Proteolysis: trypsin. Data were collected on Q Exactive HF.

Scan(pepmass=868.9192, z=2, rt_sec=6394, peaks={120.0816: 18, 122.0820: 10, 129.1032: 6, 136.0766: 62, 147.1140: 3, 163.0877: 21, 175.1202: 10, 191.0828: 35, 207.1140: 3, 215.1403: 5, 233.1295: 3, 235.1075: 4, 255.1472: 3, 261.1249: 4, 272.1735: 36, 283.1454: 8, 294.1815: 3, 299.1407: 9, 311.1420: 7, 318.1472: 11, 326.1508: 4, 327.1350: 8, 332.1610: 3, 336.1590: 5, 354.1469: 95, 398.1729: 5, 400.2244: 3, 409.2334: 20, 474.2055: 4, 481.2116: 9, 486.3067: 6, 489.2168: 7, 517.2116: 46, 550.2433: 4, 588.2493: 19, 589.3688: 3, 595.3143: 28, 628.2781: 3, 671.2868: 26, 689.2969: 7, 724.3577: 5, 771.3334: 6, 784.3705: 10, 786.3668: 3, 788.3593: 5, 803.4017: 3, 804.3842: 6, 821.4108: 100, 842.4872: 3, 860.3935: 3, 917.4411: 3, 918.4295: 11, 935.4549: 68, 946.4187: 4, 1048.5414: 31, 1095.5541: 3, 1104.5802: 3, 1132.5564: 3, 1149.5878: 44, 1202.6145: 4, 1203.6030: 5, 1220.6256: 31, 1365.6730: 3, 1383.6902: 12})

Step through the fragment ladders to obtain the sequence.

For precursor m/z 868.9192 and charge 2+: neutral mass 1735.824 Da.

y series | from C-terminus | start H2O + H+ (19.018):
y1 175.1202: +156.1024 = R
y2 272.1735: +97.0533 = P
y3 409.2334: +137.0599 = H
y4 595.3143: +186.0809 = W
y5 724.3577: +129.0434 = E
y6 821.4108: +97.0531 = P
y7 935.4549: +114.0441 = N
y8 1048.5414: +113.0865 = L/I
y9 1149.5878: +101.0464 = T
y10 1220.6256: +71.0378 = A
y11 1383.6902: +163.0646 = Y
Final y -> MH+: 353.14 = an unread stretch

With a proton (1.007) as the starting point, the b ladder from the N-terminus reads:
b1 191.0828: +190.0755 = F with the terminal +43.01
b2 354.1469: +163.0641 = Y
b3 517.2116: +163.0647 = Y
b4 588.2493: +71.0377 = A
b5 689.2969: +101.0476 = T

Match: (+43.01)-FYYATLNPEWHPR, calculated mass 1735.811 Da. Note that the steps do not separate L from I.

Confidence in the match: fairly confident
Peak identities: 175.1202 y1, 272.1735 y2, 409.2334 y3, 595.3143 y4, 724.3577 y5, 821.4108 y6, 935.4549 y7, 1048.5414 y8, 1149.5878 y9, 1220.6256 y10, 1383.6902 y11, 191.0828 b1, 354.1469 b2, 517.2116 b3, 588.2493 b4, 689.2969 b5, 255.1472 y2-NH3, 803.4017 y6-H2O, 804.3842 y6-NH3, 917.4411 y7-H2O, 918.4295 y7-NH3, 1132.5564 y9-NH3, 1202.6145 y10-H2O, 1203.6030 y10-NH3, 1365.6730 y11-H2O, 671.2868 b5-H2O, 784.3705 b6-H2O, 163.0877 a1, 326.1508 a2, 489.2168 a3, 207.1140 internal YA-CO, 215.1403 internal TL, 235.1075 internal YA, 299.1407 internal YY-CO, 318.1472 internal YAT-H2O, 327.1350 internal YY, 336.1590 internal YAT, 398.1729 internal YYA, 400.2244 internal ATLN, 550.2433 internal PEWH, 120.0816 imm(F), 136.0766 imm(Y)